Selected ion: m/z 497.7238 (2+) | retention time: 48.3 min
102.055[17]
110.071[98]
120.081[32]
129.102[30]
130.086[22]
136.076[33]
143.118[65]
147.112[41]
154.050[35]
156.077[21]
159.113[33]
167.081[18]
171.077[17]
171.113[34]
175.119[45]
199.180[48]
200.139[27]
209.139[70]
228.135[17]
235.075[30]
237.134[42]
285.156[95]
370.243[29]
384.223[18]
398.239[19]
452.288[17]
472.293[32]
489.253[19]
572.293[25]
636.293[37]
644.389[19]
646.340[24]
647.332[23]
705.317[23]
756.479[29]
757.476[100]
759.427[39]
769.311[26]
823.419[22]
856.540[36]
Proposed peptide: DGSVM(ox)QWR - 0.90
Modifications: oxidation on M5 | Formula: C41H63N13O14S | Calculated monoisotopic mass: 993.4338 Da | Mass error: -0.8 ppm | Matched intensity: 9% | Bonds covered: 3 of 7 | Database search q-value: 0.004 | Order not fixed by the main ion series: D1-V4, Q6-W7
Annotated peaks:
  175.119 y1
  489.253 y3
  572.293 y4-CH4SO
  636.293 y4

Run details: Proteolysis was carried out with trypsin. Spectra were acquired by HCD fragmentation.